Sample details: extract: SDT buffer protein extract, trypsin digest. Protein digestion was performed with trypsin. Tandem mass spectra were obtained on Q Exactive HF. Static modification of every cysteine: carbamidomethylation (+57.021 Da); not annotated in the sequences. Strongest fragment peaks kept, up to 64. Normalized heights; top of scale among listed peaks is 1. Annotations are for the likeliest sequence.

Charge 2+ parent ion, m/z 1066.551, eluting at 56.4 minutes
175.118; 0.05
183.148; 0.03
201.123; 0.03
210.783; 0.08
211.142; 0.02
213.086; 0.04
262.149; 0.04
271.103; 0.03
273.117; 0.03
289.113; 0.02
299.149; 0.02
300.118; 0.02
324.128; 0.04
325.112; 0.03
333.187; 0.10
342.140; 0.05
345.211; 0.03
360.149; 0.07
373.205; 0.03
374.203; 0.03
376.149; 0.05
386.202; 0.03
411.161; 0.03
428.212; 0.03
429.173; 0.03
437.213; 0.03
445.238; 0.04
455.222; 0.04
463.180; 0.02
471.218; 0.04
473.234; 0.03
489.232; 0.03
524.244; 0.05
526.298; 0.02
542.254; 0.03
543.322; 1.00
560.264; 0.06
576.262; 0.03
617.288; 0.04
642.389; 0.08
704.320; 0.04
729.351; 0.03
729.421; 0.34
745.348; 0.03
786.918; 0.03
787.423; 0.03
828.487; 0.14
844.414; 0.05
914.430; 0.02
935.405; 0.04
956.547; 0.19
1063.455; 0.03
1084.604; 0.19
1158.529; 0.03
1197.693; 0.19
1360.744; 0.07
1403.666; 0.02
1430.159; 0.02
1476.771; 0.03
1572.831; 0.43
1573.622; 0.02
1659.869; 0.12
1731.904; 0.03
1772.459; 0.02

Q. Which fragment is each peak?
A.
ion	m/z
y1	175.118
y2	262.149
y3	333.187
y5	543.322
y6	642.389
y7	729.421
y8	828.487
y9	956.547
y10	1084.604
y11	1197.693
y12	1360.744
y14	1572.831
y14++	786.918
y15	1659.869
b2	201.123
b6	473.234
b7	560.264
b10	935.405
b14	1403.666
y5-NH3	526.298
b6-H2O	455.222
b7-H2O	542.254
b12-H2O	1158.529
a6	445.238
internal PI-CO	183.148
internal PI	211.142
internal PD	213.086
internal SGGA	273.117
internal SSGG	289.113
internal SPD	300.118
internal PDY	376.149
internal SPDY	463.180
internal PDYL	489.232
internal PDYLQ	617.288
internal PDYLQQ	745.348
y14++ iso1	787.423

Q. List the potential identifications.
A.
- LSSGGASPDYLQQVSVPIASR (0.99)